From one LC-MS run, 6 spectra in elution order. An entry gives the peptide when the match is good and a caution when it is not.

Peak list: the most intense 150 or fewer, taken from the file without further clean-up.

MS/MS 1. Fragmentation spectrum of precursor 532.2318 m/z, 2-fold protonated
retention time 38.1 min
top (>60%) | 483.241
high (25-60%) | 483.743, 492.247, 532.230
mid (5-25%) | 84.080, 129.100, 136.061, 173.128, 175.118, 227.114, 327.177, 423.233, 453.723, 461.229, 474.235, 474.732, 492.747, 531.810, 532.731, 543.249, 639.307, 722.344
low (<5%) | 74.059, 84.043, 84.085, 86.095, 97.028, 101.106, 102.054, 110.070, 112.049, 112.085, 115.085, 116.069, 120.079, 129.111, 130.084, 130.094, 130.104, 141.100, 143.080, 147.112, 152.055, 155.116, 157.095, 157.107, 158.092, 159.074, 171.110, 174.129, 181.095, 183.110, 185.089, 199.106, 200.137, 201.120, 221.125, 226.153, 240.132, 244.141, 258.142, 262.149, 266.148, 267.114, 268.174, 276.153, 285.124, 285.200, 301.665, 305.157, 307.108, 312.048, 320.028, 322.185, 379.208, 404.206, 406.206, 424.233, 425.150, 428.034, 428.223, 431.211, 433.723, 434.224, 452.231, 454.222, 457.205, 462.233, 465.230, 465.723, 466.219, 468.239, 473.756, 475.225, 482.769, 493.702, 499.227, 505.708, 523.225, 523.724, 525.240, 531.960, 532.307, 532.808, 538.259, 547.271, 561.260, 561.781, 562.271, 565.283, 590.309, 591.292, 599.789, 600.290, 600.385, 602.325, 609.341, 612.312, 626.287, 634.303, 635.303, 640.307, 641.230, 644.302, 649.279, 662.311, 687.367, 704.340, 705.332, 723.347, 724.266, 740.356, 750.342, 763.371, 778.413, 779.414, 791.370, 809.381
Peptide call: SRT(+79.97)TDTFR, 98%
Calculated mass: 1062.4495 Da; Precursor error: -0.5 ppm; Backbone bonds with an ion: 6 of 7; Residues the ladder does not order: S1-R2
Peak labels:
imm(T)	74.059
imm(R-NH3)	112.085
imm(F)	120.079
y1-H2O	157.107
y1-NH3	158.092
y1	175.118
b2-NH3	227.114
b2	244.141
y2-NH3	305.157
y2	322.185
b3-H3PO4	327.177
y3-NH3	406.206
y3	423.233
y3 iso1	424.233
b3	425.150
b4-H3PO4	428.223
p-H3PO4++	483.241
p-H3PO4++ iso1	483.743
p-H2O++	523.225
p-H2O++ iso1	523.724
p++	532.230
p++ iso1	532.731
y4	538.259
b5-H3PO4	543.249
y5	639.307
y5 iso1	640.307
b5	641.230
b6-H3PO4	644.302
y6-H3PO4	722.344
y6-H3PO4 iso1	723.347
b6-H2O	724.266
b7-H3PO4	791.370

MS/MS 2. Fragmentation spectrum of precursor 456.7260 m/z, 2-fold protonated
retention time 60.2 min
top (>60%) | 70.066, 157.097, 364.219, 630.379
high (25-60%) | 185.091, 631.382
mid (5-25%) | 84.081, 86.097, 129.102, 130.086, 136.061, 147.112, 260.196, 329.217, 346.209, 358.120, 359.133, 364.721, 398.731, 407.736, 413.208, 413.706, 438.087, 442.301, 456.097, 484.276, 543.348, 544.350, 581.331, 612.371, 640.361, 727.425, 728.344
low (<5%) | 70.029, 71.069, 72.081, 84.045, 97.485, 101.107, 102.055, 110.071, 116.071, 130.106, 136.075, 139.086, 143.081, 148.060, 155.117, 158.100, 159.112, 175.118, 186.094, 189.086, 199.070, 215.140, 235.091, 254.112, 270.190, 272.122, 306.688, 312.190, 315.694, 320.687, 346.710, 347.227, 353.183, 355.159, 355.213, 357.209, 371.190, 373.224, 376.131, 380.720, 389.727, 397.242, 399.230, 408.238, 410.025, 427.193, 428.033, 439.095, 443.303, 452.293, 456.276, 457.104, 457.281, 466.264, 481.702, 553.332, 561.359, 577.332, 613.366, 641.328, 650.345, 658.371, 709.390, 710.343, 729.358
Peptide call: SPSTIS(+79.97)LK, 95%
Calculated mass: 911.4365 Da; Precursor error: +1.0 ppm; Backbone bonds with an ion: 6 of 7; Residues the ladder does not order: T4-I5
Peak labels:
imm(P)	70.066
imm(P) iso1	71.069
imm(K-NH3)	84.081
imm(L/I)	86.097
imm(K)	101.107
y1-H2O	129.102
y1-NH3	130.086
y1-H2O iso1	130.106
y1	147.112
a2	157.097
a2 iso1	158.100
b2	185.091
b2 iso1	186.094
int(ST)	189.086
b3-H2O	254.112
y2	260.196
b3	272.122
y6-H3PO4++	315.694
y3-H3PO4	329.217
b4-H2O	355.159
y7-H3PO4++	364.219
y7-H3PO4++ iso1	364.721
p-H3PO4++	407.736
p-H3PO4++ iso1	408.238
y7++	413.208
y7++ iso1	413.706
y3	427.193
y4-H3PO4	442.301
y4-H3PO4 iso1	443.303
y5-H3PO4	543.348
y5-H3PO4 iso1	544.350
y6-H3PO4	630.379
y6-H3PO4 iso1	631.382
y5	641.328
y6-H2O	710.343
y7-H3PO4	727.425

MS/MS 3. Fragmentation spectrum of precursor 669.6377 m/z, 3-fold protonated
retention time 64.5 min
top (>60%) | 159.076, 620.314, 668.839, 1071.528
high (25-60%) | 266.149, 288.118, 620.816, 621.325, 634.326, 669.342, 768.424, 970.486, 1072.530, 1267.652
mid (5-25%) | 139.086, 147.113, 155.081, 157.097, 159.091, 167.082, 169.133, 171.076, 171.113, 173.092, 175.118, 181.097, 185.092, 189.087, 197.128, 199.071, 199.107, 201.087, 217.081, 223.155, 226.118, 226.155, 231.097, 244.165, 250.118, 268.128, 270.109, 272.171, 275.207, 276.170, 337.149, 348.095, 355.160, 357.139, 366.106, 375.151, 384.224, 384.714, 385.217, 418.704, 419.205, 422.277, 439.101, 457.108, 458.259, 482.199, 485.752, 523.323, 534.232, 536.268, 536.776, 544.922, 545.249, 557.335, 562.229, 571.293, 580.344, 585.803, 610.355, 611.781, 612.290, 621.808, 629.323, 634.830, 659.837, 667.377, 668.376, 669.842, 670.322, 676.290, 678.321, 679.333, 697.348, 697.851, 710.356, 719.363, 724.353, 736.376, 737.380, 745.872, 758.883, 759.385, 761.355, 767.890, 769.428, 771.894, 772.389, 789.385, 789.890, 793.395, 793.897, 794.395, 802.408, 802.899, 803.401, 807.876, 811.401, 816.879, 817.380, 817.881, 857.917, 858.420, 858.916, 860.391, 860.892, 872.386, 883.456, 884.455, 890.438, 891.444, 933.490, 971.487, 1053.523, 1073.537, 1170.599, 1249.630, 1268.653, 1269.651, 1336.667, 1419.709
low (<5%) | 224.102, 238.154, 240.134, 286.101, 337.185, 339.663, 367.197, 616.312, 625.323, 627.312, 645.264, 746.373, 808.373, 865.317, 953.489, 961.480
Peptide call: SAESPTS(+79.97)PVTSDTGSTFKK, 90% or SAESPT(+79.97)SPVTSDTGSTFKK, 5%
Calculated mass: 2005.8881 Da; Precursor error: +1.6 ppm; Backbone bonds with an ion: 15 of 18; Residues the ladder does not order: S1-A2, P5-S7
Peak labels for the leading candidate:
y1	147.113
int(SP-CO)	157.097
b2	159.076
int(SP-H2O)	167.082
int(PV-CO)	169.133
int(TS-H2O)	171.076
int(PT-CO)	171.113
int(AE-CO)	173.092
int(PT-H2O)	181.097
int(SP)	185.092
int(TS)	189.087
int(PV)	197.128
int(ES-H2O)	199.071
int(PT)	199.107
int(AE)	201.087
int(ES)	217.081
b3-H2O	270.109
y2	275.207
int(FK)	276.170
b3	288.118
int(PTS(+79.97)-H2O)	348.095
b4-H2O	357.139
int(PTS(+79.97))	366.106
b4	375.151
y7++	384.714
y3	422.277
y4	523.323
y10++	536.268
int(PTS(+79.97)PV)	562.229
y11++	585.803
y5	610.355
y12-H2O++	625.323
y12++	634.326
y12++ iso1	634.830
y6	667.377
y6 iso1	668.376
y14-H3PO4++	719.363
y15-H3PO4++	767.890
y7	768.424
y7 iso1	769.428
y15-H2O++	807.876
y15-H2O++ iso1	808.373
y16-H3PO4++	811.401
y15++	816.879
y15++ iso1	817.380
y15++ iso2	817.881
y16++	860.391
y16++ iso1	860.892
y8	883.456
y8 iso1	884.455
y9	970.486
y9 iso1	971.487
y10-H2O	1053.523
y10	1071.528
y10 iso1	1072.530
y10 iso2	1073.537
y11	1170.599
y12-H2O	1249.630
y12	1267.652
y12 iso1	1268.653
y12 iso2	1269.651
y13-H3PO4	1336.667

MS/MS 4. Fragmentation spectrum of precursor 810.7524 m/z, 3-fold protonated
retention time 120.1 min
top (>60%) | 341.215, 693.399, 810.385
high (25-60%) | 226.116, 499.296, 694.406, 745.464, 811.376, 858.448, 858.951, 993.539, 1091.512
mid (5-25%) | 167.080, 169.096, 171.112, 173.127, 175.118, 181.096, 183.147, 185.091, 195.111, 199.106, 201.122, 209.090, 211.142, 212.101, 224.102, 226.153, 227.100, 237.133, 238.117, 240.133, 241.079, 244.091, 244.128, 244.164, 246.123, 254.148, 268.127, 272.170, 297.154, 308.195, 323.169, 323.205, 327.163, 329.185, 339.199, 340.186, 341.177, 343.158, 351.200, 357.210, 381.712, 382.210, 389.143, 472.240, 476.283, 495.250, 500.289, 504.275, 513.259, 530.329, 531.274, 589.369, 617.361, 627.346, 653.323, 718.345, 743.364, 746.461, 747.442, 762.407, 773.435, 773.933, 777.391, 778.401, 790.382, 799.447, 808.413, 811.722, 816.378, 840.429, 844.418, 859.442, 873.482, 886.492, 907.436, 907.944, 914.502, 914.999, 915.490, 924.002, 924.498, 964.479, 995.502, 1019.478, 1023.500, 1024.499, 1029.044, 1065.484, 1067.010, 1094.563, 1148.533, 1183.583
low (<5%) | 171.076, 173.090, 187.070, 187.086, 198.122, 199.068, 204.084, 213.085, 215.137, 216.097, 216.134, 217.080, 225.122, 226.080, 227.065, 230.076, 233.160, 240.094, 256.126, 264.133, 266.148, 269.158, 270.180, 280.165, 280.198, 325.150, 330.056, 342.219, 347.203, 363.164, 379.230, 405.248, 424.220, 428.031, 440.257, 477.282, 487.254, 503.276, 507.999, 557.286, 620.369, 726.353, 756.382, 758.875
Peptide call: DKIFLPSGSLADKSPT(+79.97)PPNLPR, 50% or DKIFLPSGSLADKS(+79.97)PTPPNLPR, 45%
Species: Macaca mulatta
Peak labels for the leading candidate:
y1	175.118
a2	216.134
b2-H2O	226.116
b2-NH3	227.100
b2	244.128
y2	272.170
b3-H2O	339.199
b3-NH3	340.186
y6++	347.203
b3	357.210
a4	476.283
a4 iso1	477.282
b4-NH3	487.254
y4	499.296
b4	504.275
a5	589.369
b5	617.361
y6	693.399
y6 iso1	694.406
y17-H3PO4++	858.448
y17-H3PO4++ iso1	858.951
y8-H3PO4	873.482
y17++	907.436
y17++ iso1	907.944
b19++	1023.500

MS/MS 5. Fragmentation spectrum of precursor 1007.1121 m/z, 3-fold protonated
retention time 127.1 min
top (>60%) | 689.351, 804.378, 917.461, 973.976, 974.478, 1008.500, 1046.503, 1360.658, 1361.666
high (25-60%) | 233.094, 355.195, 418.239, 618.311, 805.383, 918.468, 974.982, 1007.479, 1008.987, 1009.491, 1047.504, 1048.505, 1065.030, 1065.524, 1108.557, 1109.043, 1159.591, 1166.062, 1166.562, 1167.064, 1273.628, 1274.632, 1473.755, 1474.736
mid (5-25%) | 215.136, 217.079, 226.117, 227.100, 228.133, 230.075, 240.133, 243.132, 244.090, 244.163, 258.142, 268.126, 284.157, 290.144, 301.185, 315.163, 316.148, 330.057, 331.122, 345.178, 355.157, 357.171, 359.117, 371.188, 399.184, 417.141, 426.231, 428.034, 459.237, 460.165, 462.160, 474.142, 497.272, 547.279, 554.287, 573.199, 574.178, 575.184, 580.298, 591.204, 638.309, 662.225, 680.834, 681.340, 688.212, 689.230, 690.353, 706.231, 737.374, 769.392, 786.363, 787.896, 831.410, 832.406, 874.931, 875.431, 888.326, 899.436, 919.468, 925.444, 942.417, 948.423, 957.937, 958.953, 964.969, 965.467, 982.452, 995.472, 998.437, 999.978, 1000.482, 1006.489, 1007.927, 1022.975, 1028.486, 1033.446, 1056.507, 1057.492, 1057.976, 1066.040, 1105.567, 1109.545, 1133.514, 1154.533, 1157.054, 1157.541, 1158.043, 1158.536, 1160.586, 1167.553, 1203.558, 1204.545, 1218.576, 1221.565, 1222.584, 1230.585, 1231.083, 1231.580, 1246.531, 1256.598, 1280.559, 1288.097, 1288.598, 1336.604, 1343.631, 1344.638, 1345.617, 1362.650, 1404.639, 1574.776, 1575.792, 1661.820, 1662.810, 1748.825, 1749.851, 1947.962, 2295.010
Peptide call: MTNNEDSLS(+79.97)PTSSTLSNLELDAAEKDR isolated at M+1, 90%
Calculated mass: 3017.3173 Da; Backbone bonds with an ion: 20 of 26; Residues the ladder does not order: M1-T2, N4-L8, D26-R27
Peak labels:
int(TL)	215.136
int(NL)	228.133
b2	233.094
int(EK-H2O)	240.133
int(LE)	243.132
int(NE)	244.090
int(EK)	258.142
y2	290.144
int(LSN)	315.163
int(DSL)	316.148
y6++	345.178
int(NLE)	357.171
int(NED)	359.117
int(LDAA)	371.188
y3	418.239
y8++	459.237
y4	547.279
b5-NH3	573.199
y10++	580.298
y5	618.311
y12++	680.834
y12++ iso1	681.340
b6-NH3	688.212
y6	689.351
y6 iso1	690.353
y13++	737.374
y7-H2O	786.363
y14++	787.896
y7	804.378
y7 iso1	805.383
y15++	831.410
y16++	874.931
y16++ iso1	875.431
b8-NH3	888.326
y8	917.461
y8 iso1	918.468
y8 iso2	919.468
y17++	925.444
y18-H2O++	964.969
y18-NH3++	965.467
y18++	973.976
y18++ iso1	974.478
y18++ iso2	974.982
y9-H2O	1028.486
y9	1046.503
y9 iso1	1047.504
y9 iso2	1048.505
y19++	1057.492
y20-H3PO4++	1065.030
y20-H3PO4++ iso1	1065.524
y21-H3PO4++	1108.557
y10	1159.591
y10 iso1	1160.586
y22-H3PO4++	1166.062
y22-H3PO4++ iso1	1166.562
y22-H3PO4++ iso2	1167.064
y23-H3PO4++	1230.585
y23-H3PO4++ iso1	1231.083
y23-H3PO4++ iso2	1231.580
y11-NH3	1256.598
y11	1273.628
y11 iso1	1274.632
y24++	1336.604
y12-NH3	1343.631
y12-NH3 iso1	1344.638
y12	1360.658
y12 iso1	1361.666
y13	1473.755
y14	1574.776
y14 iso1	1575.792
y15	1661.820
y15 iso1	1662.810

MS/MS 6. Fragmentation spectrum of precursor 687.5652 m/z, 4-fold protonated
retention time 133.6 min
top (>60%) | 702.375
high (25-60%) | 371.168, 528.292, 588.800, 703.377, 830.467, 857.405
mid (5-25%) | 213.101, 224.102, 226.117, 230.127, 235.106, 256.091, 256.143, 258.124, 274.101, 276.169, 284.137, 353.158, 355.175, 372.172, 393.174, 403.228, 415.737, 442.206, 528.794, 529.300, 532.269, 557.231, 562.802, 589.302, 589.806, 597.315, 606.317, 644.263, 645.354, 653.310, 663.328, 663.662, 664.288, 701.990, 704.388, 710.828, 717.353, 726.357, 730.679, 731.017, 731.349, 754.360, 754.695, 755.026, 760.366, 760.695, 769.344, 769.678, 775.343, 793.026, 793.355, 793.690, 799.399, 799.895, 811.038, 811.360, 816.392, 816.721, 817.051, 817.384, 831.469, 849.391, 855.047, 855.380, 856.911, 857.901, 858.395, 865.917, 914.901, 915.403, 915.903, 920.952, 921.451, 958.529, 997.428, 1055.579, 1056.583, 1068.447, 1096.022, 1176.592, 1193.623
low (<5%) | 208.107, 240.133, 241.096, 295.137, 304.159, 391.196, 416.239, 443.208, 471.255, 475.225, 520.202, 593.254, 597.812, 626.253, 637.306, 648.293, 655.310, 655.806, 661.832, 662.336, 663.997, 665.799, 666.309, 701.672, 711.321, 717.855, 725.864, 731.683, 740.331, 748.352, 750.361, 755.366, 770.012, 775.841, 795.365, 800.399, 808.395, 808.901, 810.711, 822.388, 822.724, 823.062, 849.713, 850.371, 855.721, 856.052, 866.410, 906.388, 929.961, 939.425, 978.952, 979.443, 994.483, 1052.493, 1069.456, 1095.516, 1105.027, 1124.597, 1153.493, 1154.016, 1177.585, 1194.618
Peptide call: SPWASDFKDFQESS(+79.97)PQKGLEVER, 95%
Calculated mass: 2746.2276 Da; Precursor error: +1.5 ppm; Backbone bonds with an ion: 17 of 22; Residues the ladder does not order: D9-E12, S13-S14, E22-R23
Peak labels:
int(PQ)	226.117
int(ASD-H2O)	256.091
int(PW-CO)	256.143
y4-NH3++	258.124
int(ASD)	274.101
int(FK)	276.169
int(PW)	284.137
y2	304.159
b3-H2O	353.158
int(PWA)	355.175
b3	371.168
b3 iso1	372.172
int(DFK)	391.196
y3	403.228
y7++	415.737
y7++ iso1	416.239
b4	442.206
b4 iso1	443.208
y8-NH3++	471.255
int(DFQE)	520.202
y9++	528.292
y9++ iso1	528.794
y9++ iso2	529.300
y4	532.269
int(PWASD)	557.231
y10-H3PO4++	562.802
y11-H3PO4++	606.317
b6-H2O	626.253
b6	644.263
y5	645.354
y11++	655.310
y11++ iso1	655.806
y22++++	665.799
y17+++	701.990
y6	702.375
y6 iso1	703.377
y12-H2O++	710.828
y18+++	740.331
y19+++	769.344
y19+++ iso1	769.678
y19+++ iso2	770.012
y13-NH3++	775.343
y13-NH3++ iso1	775.841
y20+++	793.026
y20+++ iso1	793.355
y20+++ iso2	793.690
y14-H3PO4++	808.395
y14-H3PO4++ iso1	808.901
y7	830.467
y7 iso1	831.469
y21+++	855.047
y21+++ iso1	855.380
y21+++ iso2	855.721
y21+++ iso3	856.052
y15-H3PO4++	865.917
y15-NH3++	906.388
y15++	914.901
y15++ iso1	915.403
y15++ iso2	915.903
y16-H3PO4++	929.961
y8	958.529
y16++	978.952
y17++	1052.493
y9	1055.579
y9 iso1	1056.583
y10-H3PO4	1124.597

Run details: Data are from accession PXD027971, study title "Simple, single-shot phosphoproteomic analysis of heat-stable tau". The study's record names Macaca mulatta and Rattus norvegicus. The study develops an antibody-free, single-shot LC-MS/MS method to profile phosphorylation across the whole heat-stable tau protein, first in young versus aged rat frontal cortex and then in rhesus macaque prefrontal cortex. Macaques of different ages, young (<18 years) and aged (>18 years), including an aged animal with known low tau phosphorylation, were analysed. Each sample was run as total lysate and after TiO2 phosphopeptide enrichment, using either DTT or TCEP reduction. Conditions of this sample: material: dorsolateral prefrontal cortex; time: 25.3 years of age; age group: aged; extract: heat-stable fraction, TiO2 phosphopeptide enrichment. The proteins had been digested by trypsin. Acquired on Q Exactive.